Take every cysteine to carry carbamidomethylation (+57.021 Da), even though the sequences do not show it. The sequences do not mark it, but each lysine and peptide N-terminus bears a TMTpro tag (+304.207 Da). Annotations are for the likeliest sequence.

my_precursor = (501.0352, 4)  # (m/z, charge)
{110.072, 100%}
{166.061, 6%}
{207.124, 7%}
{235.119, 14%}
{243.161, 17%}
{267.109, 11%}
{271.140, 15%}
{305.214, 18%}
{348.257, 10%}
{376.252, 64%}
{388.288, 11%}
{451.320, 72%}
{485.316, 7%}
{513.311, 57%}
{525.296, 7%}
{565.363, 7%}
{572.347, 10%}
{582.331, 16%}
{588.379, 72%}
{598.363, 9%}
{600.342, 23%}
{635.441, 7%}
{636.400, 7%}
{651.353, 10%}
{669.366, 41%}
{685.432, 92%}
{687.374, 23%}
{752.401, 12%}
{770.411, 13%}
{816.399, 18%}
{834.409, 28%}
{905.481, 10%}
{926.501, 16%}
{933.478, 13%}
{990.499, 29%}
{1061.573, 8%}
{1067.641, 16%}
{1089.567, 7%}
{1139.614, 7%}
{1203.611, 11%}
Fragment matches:
- 451.320: y1 +K
- 588.379: y2 +H
- 685.432: y3 +P
- 376.252: b1 +A
- 513.311: b2 +H
- 600.342: b3 +S
- 687.374: b4 +S
- 834.409: b5 +M[+15.9949]
- 933.478: b6 +V
- 990.499: b7 +G
- 1089.567: b8 +V
- 1203.611: b9 +N
- 582.331: b3-H2O
- 669.366: b4-H2O
- 770.411: b5-CH4SO
- 816.399: b5-H2O
- 926.501: b7-CH4SO
- 1139.614: b9-CH4SO
- 348.257: a1
- 485.316: a2
- 572.347: a3
- 905.481: a6
- 1061.573: a8
- 207.124: int(PH-CO)
- 235.119: int(PH)
- 271.140: int(GVN)
- 110.072: H immonium
- 305.214: tag ion
What it could be:
1. AHSSM[+15.9949]VGVNLPHK, 0.99
Modified residues: oxidation on M5
Precursor mass error: -0.3 ppm
Matched intensity: 87%
Order taken from the database: none

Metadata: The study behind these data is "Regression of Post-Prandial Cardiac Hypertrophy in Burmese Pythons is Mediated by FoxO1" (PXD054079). Material from Python bivittatus was analysed. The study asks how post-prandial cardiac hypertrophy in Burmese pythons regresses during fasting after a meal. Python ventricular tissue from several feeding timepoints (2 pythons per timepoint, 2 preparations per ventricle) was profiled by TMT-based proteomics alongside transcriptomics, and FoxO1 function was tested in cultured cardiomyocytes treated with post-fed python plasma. Experimental condition: material: heart ventricle tissue; mixed: pooled feeding timepoints (TMT multiplex). The enzyme used for digestion was trypsin. Source instrument: Q Exactive HF-X. Peaks come from MaxQuant's processed lists, in which most multiply charged fragments are given as 1+.